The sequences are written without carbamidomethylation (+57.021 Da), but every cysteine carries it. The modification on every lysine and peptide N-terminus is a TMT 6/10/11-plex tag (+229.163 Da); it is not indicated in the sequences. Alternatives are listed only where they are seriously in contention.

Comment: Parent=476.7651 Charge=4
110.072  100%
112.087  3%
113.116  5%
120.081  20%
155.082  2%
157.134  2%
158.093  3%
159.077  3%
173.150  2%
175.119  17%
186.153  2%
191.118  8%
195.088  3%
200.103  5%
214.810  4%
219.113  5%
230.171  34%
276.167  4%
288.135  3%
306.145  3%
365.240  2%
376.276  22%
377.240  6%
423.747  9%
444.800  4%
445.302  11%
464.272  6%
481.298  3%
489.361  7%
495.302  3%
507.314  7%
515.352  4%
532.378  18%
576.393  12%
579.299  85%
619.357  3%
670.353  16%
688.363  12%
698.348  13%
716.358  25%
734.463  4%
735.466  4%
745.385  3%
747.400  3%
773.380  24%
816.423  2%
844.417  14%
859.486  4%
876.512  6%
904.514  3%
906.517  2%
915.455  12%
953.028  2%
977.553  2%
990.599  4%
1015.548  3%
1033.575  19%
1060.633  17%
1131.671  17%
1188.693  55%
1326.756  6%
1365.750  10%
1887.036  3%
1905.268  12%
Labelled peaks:
175.119: y1
532.378: y2
876.512: y5
495.302: y6²⁺
1060.633: y7
1131.671: y8
1188.693: y9
377.240: b1
464.272: b2
579.299: b3
716.358: b4
773.380: b5
844.417: b6
915.455: b7
158.093: y1-NH3
515.352: y2-NH3
859.486: y5-NH3
698.348: b4-H2O
688.363: a4
745.385: a5
816.423: a6
195.088: int. HG
200.103: int. GAA
110.072: Imm-H
112.087: Imm-R-NH3
120.081: Imm-F
230.171: whole tag
Possible identities: {"FSDHGAALNTEKR": 0.99}
PTMs: only the fixed ones; Theoretical neutral mass: 1903.0318 Da; Share of listed intensity explained: 70%; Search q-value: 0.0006; Observed mass: 1903.031 Da; Residues the ladder does not order: N9-E11

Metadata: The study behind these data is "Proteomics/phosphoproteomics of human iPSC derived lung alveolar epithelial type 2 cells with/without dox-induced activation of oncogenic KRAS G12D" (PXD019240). Taxon: Homo sapiens. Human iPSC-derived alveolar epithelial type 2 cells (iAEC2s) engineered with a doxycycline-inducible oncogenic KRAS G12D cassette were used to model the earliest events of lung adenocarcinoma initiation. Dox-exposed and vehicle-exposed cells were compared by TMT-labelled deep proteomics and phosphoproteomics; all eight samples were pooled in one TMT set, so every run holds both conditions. Recorded for this sample: strain: iPSC line with NKX2-1 GFP and SFTPC tdTomato reporters; material: iPSC-derived alveolar epithelial type 2 cells; genotype: doxycycline-inducible KRAS G12D in AAVS1; extract: whole proteome; tmt mix: doxycycline vs vehicle. Proteins were subjected to digestion with trypsin. The instrument used was Q Exactive HF-X. The software merged each recognised isotope cluster into one peak at charge 1.